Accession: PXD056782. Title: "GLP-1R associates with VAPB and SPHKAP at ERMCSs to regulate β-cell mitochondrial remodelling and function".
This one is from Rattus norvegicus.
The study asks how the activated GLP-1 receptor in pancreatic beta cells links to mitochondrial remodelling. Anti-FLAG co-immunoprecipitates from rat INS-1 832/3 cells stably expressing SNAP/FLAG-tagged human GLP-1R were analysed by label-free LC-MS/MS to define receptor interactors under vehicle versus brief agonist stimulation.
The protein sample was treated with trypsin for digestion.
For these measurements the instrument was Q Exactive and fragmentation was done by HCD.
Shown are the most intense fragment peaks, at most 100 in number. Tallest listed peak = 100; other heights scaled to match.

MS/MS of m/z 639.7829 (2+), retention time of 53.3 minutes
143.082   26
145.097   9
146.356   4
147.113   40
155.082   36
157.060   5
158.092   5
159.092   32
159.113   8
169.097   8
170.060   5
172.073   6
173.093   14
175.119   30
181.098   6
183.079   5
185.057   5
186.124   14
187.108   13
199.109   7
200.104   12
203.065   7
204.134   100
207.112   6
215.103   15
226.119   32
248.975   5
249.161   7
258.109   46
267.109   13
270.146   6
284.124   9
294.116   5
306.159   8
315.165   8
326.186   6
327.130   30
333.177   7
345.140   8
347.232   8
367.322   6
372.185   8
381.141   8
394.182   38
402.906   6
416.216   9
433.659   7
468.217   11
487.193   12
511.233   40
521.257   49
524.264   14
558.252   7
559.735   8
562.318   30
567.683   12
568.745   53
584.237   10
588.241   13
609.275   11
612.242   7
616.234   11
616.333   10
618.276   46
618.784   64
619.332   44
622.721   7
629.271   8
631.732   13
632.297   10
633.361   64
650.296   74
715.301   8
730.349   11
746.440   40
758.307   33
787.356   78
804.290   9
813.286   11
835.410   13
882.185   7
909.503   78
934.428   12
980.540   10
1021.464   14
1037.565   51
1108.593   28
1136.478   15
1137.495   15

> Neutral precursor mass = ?
It comes to 1277.551 Da, via (m/z − 1.00728) × 2.

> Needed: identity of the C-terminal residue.
Residue: lysine (K).

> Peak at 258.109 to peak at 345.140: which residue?
A gap of 87.031 fits serine (S), residue mass 87.032.

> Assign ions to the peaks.
143.08 b1+ | 147.11 y1+ | 185.06 int DS-H2O | 186.12 y2-H2O+ | 187.11 y2-NH3+ | 203.07 int DS | 204.13 y2+ | 258.11 b2+ | 267.11 int HE | 315.17 y3-H2O+ | 327.13 b3-H2O+ | 333.18 y3+ | 345.14 b3+ | 394.18 y7++ | 416.22 y4-H2O+ | 487.19 int DSFH | 511.23 y9++ | 521.26 y5+ | 559.74 y10-H2O++ | 568.75 y10++ | 629.27 b5+ | 650.30 y6+ | 758.31 b6+ | 787.36 y7+ | 934.43 y8+ | 1021.46 y9+ | 1136.48 y10+

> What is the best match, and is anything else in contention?
[Carbamyl]-VDSFHESTEGK
Confidence: 0.90

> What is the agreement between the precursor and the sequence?
The calculated m/z is 639.7835, so the error is -0.9 ppm.